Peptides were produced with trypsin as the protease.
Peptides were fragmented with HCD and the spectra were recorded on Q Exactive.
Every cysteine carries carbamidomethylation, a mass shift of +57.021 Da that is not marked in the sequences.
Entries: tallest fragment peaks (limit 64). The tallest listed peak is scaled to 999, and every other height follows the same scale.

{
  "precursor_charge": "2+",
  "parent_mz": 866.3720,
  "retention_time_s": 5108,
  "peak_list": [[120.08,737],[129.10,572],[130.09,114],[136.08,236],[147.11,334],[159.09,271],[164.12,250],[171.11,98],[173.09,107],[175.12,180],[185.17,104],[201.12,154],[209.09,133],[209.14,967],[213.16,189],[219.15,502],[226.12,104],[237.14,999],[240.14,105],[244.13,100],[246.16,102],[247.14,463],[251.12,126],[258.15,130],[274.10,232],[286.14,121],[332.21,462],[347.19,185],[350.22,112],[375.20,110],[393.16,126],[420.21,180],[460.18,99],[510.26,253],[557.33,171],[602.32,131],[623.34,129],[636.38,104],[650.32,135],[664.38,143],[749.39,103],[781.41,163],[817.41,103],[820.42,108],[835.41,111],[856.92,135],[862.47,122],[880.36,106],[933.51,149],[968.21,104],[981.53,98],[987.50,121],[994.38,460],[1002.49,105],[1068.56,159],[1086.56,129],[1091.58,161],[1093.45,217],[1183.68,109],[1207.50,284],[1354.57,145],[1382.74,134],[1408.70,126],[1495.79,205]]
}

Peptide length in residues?
Number of residues: 14.

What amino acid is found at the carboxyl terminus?
That is arginine (R).

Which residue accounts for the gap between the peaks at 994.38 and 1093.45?
Observed 99.07, residue mass 99.07, matched to valine (V).

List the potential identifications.
FVMFNVNECTDEAR
Assignment confidence: 0.90

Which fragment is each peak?
mz,ion
120.08,F immonium
219.15,a2
247.14,b2
994.38,y8
1207.50,y10
1093.45,y9
175.12,y1
1354.57,y11
393.16,internal-MFN
375.20,y3
880.36,y7
246.16,y2

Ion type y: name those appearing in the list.
y1, y2, y3, y7, y8, y9, y10 and y11.

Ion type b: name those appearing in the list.
b2.

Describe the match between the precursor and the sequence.
We calculate m/z 866.3769, so the error is -5.7 ppm.